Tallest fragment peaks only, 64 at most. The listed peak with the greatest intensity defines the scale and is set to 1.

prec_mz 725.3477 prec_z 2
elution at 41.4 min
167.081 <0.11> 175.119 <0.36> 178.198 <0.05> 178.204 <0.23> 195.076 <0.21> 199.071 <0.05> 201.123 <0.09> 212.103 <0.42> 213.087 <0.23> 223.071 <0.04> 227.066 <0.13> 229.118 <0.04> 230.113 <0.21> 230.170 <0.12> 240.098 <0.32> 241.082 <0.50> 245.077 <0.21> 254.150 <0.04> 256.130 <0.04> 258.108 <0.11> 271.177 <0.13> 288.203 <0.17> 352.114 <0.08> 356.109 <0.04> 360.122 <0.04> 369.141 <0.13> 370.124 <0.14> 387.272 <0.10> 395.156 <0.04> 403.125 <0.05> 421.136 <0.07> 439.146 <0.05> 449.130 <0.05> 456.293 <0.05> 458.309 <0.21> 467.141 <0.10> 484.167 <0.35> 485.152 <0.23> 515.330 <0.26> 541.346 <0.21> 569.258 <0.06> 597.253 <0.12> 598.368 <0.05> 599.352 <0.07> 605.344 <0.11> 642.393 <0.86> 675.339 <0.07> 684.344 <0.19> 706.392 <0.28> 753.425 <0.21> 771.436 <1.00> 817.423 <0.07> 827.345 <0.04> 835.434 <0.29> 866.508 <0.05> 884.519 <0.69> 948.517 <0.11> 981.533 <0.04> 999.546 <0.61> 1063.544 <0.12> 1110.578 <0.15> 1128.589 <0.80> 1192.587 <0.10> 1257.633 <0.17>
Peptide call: QEEDLETM(+15.99)AVLR (0.99)
Formula: C59H100N16O24S
Precursor mass error: -0.6 ppm
Intensity explained: 70%
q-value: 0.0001
From protein: Optineurin (Optn, Q8K3K8)
Location: 457-468
Protein's organism: Mus musculus
Peaks accounted for: y1 175.12; y2 288.20; y3 387.27; y4 458.31; y5 605.34; y6 706.39; y7 835.43; y8 948.52; y9 1063.54; y10 1192.59; b2 258.11; y2-NH3 271.18; y5-CH4SO 541.35; y6-CH4SO 642.39; y7-CH4SO 771.44; y7-H2O 817.42; y8-CH4SO 884.52; y9-CH4SO 999.55; y10-CH4SO 1128.59; y11-CH4SO 1257.63; b2-H2O 240.10; b2-NH3 241.08; b3-H2O 369.14; b3-NH3 370.12; b4-H2O 484.17; b4-NH3 485.15; b5-H2O 597.25; b7-H2O 827.35; a2 230.11

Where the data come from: The biological material was derived from Mus musculus. Sample details: run type: fraction series; material: liver; genotype: Hlcs floxed; time: 24 h fasted; tmt mix: eGFP-injected control and iCre-injected Hlcs liver knockout; fraction: 6. Peptides were generated by digestion with trypsin. MS instrument: Orbitrap Fusion Lumos | fragmentation: HCD.